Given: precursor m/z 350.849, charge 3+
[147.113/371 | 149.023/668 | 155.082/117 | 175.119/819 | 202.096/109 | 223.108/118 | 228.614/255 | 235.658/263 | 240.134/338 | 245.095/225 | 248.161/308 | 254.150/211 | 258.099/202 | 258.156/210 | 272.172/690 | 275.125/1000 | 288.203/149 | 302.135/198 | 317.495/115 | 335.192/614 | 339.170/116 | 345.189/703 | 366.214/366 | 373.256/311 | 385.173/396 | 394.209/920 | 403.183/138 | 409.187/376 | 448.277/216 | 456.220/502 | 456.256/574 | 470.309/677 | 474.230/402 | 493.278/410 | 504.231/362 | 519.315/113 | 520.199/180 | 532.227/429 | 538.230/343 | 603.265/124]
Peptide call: HHQEALSTK [99%]
PTMs: none
Explained intensity: 30%
Cleavages seen: 7 of 8
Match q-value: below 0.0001
Organism: Mus musculus
Order not shown by the fragments: none
Peak annotations: 147.113 y1, 202.096 b3 2+, 248.161 y2, 275.125 b2, 302.135 b5 2+, 335.192 y3, 385.173 b3-H2O, 403.183 b3, 448.277 y4, 504.231 a4, 519.315 y5, 532.227 b4, 603.265 b5

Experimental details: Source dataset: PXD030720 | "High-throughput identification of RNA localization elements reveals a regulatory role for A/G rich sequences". The sample is from Mus musculus. The sample: material: RNA pull-down eluate from differentiated neuronal cell lysate; extract: desthiobiotinylated RNA affinity purification. Proteins were digested with trypsin. MS/MS acquired on Q Exactive HF. Processing: isotope clusters collapsed and converted to charge 1; other peaks left as measured.